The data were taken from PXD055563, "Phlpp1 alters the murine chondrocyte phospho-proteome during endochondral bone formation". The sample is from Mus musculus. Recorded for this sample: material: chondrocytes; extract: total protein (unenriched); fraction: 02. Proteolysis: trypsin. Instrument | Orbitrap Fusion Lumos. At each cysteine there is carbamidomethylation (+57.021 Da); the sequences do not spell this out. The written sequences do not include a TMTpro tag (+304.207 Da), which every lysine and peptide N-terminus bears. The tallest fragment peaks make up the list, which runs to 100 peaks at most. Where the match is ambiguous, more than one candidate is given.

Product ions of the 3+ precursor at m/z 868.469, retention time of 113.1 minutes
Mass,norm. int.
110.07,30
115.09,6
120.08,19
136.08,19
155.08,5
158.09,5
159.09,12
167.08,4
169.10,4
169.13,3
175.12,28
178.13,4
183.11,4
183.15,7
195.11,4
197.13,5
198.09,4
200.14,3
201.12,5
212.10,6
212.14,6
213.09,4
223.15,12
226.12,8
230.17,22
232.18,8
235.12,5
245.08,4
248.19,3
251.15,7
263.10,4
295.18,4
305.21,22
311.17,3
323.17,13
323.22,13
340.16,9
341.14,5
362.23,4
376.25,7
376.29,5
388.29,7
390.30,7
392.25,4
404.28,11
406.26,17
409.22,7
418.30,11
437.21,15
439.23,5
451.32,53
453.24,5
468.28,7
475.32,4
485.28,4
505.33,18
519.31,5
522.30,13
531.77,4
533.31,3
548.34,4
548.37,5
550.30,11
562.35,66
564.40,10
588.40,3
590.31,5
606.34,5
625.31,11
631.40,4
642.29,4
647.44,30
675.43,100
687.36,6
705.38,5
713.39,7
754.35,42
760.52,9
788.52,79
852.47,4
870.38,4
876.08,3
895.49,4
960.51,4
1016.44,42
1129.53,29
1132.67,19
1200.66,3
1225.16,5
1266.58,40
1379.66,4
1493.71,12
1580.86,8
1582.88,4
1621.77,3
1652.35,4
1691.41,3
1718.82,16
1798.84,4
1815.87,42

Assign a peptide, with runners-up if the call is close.
TVGLLPPQNIHIFDEWYTR
How sure: almost certain, 99%

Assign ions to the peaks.
y1 (175.12), y3 (439.23), y4 (625.31), y5 (754.35), y7 (1016.44), y8 (1129.53), y9 (1266.58), y10 (1379.66), y11 (1493.71), y12 (1621.77), y13 (1718.82), y14 (1815.87), b1 (406.26), b2 (505.33), b3 (562.35), b4 (675.43), b5 (788.52), y1-NH3 (158.09), y14-NH3 (1798.84), a4 (647.44), a5 (760.52), internal PP (195.11), internal IH-CO (223.15), internal PQ (226.12), internal DE (245.08), internal IH (251.15), internal FD (263.10), internal PPQ (323.17), internal PQN (340.16), internal PPQN (437.21), internal PQNI (453.24), internal PPQNI (550.30), internal PQNIH (590.31), internal PPQNIH (687.36), immonium H (110.07), immonium F (120.08), immonium Y (136.08), immonium W (159.09), tag ion (305.21)

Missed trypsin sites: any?
No missed cleavages.

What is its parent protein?
Collagen alpha-1(XII) chain (Col12a1, Q60847), residues 2115 to 2133.

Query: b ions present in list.
b1, b2, b3, b4 and b5.